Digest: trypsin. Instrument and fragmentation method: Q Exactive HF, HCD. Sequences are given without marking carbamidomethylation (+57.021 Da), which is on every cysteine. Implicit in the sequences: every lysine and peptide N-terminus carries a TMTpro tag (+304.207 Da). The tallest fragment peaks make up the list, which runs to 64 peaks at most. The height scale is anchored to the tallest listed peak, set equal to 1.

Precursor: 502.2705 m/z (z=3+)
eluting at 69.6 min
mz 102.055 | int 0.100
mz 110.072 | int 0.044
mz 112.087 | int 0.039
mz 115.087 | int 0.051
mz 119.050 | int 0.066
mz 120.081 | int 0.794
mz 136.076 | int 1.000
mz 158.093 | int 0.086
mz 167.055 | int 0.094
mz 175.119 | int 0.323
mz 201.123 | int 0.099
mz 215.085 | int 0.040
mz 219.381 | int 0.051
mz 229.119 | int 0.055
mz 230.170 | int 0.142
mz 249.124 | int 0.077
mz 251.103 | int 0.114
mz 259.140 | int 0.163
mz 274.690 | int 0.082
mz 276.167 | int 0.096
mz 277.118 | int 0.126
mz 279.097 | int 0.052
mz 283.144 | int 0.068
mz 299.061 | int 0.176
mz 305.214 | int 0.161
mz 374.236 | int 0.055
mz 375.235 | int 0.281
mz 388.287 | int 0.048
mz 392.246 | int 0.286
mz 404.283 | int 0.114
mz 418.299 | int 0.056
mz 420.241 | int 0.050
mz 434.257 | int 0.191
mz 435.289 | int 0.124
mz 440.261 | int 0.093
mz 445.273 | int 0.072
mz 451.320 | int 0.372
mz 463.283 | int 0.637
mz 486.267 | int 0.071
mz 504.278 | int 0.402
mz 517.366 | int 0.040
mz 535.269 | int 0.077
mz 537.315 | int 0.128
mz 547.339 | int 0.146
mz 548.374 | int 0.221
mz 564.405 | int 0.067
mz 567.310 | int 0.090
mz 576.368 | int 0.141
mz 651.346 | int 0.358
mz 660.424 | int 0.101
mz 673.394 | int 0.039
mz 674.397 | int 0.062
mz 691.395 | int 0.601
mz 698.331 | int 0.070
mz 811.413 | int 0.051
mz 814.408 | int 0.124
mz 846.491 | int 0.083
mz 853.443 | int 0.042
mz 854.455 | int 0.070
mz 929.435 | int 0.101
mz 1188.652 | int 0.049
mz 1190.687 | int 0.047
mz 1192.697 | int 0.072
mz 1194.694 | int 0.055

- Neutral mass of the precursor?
  With 1.00728 as the proton mass, (m/z − 1.00728) × 3 = 1503.790 Da.

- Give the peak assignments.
  175.119	y1 +R
276.167	y2 +T
375.235	y3 +V
504.278	y4 +E
651.346	y5 +F
814.408	y6 +Y
929.435	y7 +D
392.246	b1 +S
463.283	b2 +A
576.368	b3 +I
691.395	b4 +D
854.455	b5 +Y
158.093	y1-NH3
259.140	y2-NH3
486.267	y4-H2O
445.273	b2-H2O
435.289	a2
548.374	a3
201.123	internal VT
229.119	internal ID
249.124	internal FE-CO
251.103	internal DY-CO
277.118	internal FE
279.097	internal DY
102.055	imm(E)
112.087	imm(R-NH3)
120.081	imm(F)
136.076	imm(Y)
305.214	cleaved tag

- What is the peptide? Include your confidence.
  SAIDYFEVTR, probability 0.99

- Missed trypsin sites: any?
  Missed sites: 0.

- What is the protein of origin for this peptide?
  Fatty alcohol:caffeoyl-CoA acyltransferase (FACT, Q9FFQ7), residues 342 to 351 (not unique: other genes encoding it, 3).

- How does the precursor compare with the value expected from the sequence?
  Taking 502.2704 as the calculated m/z, the error equals +0.2 ppm.

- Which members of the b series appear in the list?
  b1, b2, b3, b4 and b5.